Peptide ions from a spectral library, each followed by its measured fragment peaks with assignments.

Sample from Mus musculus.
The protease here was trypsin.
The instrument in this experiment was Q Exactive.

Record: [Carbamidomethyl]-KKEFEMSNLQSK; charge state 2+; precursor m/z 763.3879
141.103 74
186.124 49 b(1)
195.114 9
234.146 19 y(2)
252.172 14
314.220 14 b(2)
345.178 11 y(3)-NH3
363.177 12
513.256 12
572.310 13
618.781 12
670.829 12 y(11) 2+
676.362 13 y(6)
775.393 13
807.403 13 y(7)
861.917 13
868.440 40
884.641 15
979.441 14
1083.522 48 y(9)
1212.559 100 y(10)
1292.643 18 b(10)
1323.623 16 y(11)-NH3
1340.651 41 y(11)
ID confidence: fairly confident
Runners-up: K[Carbamidomethyl]KEFEMSNLQSK (doubtful)